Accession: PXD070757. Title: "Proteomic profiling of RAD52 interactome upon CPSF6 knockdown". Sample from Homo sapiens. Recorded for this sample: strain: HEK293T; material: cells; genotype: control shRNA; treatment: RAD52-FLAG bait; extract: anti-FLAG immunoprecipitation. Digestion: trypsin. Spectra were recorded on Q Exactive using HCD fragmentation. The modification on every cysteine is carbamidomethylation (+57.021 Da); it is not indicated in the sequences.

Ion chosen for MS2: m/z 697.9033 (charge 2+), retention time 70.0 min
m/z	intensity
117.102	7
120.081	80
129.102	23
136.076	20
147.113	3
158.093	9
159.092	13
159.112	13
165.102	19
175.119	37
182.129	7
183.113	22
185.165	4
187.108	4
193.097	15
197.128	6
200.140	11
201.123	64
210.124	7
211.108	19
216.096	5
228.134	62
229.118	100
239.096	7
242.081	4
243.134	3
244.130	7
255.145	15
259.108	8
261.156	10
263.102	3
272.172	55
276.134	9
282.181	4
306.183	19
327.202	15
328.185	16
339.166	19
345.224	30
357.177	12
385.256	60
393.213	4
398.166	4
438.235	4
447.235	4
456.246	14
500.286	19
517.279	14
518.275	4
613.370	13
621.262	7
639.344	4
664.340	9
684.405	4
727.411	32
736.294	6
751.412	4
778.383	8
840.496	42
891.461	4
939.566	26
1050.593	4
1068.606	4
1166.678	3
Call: VEVQVLNIDIPR (confidence 99%)
Elemental formula: C62H107N17O19; Precursor mass error: -0.6 ppm; Backbone bonds with an ion: 10 of 11; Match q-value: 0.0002
Fragment ions:
229.118 → b2
201.123 → a2
228.134 → int VQ
385.256 → y3
272.172 → y2
840.496 → y7
175.119 → y1
727.411 → y6
939.566 → y8
500.286 → y4
339.166 → int EVQ-H2O
211.108 → b2-H2O
328.185 → b3
255.145 → y2-NH3
327.202 → int VQV
456.246 → b4
613.370 → y5
357.177 → int EVQ
200.140 → int VQ-CO
158.093 → y1-NH3
438.235 → b4-H2O
1050.593 → y9-NH3